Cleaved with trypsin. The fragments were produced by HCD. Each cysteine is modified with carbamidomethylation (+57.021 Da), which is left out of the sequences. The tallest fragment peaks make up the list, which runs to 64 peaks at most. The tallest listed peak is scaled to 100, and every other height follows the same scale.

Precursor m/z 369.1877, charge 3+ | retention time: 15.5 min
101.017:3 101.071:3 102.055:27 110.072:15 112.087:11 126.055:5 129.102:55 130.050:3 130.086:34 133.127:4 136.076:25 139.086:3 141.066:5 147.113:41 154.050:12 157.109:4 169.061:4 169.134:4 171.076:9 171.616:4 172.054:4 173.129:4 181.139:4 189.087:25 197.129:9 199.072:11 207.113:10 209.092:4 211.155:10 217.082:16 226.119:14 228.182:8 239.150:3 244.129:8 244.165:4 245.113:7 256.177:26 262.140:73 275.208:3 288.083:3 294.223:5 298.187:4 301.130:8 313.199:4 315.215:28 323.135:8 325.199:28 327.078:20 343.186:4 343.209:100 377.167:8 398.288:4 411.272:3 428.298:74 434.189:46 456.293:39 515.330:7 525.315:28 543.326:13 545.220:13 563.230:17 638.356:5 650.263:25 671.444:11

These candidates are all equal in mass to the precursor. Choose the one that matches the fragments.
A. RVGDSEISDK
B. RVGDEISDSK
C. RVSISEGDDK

C
b and y ions with a match: 4 for A, 3 for B and 11 for C.

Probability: 0.99
Annotation:
- y1, 147.113
- y2, 262.140
- y3, 377.167
- y3(2+), 189.087
- y4, 434.189
- y5, 563.230
- y6, 650.263
- b2, 256.177
- b3, 343.209
- b4, 456.293
- b5, 543.326
- y1-H2O, 129.102
- y1-NH3, 130.086
- y2-H2O, 244.129
- y2-NH3, 245.113
- y5-H2O, 545.220
- b2-NH3, 239.150
- b3-H2O, 325.199
- b5-H2O, 525.315
- a2, 228.182
- a3, 315.215
- a4, 428.298
- a5, 515.330
- int(SE-H2O), 199.072
- int(SE), 217.082
- int(GDD), 288.083
- imm(E), 102.055
- imm(R-NH3), 112.087